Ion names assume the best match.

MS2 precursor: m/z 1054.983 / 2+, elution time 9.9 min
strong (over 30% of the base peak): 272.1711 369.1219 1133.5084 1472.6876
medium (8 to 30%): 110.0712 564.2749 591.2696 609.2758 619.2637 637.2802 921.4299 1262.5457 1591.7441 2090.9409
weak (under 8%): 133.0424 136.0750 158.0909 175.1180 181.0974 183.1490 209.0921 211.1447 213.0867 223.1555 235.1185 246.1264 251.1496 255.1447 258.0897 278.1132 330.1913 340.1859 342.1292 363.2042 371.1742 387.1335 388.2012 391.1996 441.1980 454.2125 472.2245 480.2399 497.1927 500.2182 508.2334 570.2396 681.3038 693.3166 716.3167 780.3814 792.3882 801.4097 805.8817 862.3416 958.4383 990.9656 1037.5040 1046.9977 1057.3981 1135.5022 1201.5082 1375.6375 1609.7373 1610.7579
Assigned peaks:
110.0712  imm H
133.0424  imm C(cam)
136.0750  imm Y
158.0909  y1-NH3
175.1180  y1
183.1490  internal-PL-CO
209.0921  b2-H2O
211.1447  internal-PL
213.0867  internal-PD
223.1555  internal-LH-CO
235.1185  internal-HP
251.1496  internal-LH
255.1447  y2-NH3
258.0897  internal-PC(+57.02)
272.1711  y2
340.1859  internal-PLE
342.1292  internal-EPD
369.1219  b3-H2O
371.1742  internal-PC(+57.02)L
387.1335  b3
441.1980  internal-PDEV
472.2245  a4
500.2182  b4
508.2334  internal-PC(+57.02)LH
564.2749  y4
570.2396  internal-PDEVE
609.2758  a5
619.2637  b5-H2O
637.2802  b5
681.3038  internal-PLEPDE
693.3166  y5
716.3167  b6-H2O
792.3882  y6
921.4299  y7
958.4383  b8-H2O
1133.5084  y9
1262.5457  y10
1375.6375  y11
1472.6876  y12
1591.7441  y13-H2O
1609.7373  y13
Peptide matches:
  EPC(+57.02)LHPLEPDEVEYEPR (very high)
Mods: carbamidomethylation on C3; Molecular formula: C92H137N23O32S; Theoretical neutral mass: 2107.9521 Da; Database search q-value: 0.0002

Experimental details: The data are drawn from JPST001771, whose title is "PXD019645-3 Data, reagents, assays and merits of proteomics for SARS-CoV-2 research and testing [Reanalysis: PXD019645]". Sample details: material: cells. Cleaved with trypsin. The spectra were recorded on Orbitrap Fusion Lumos.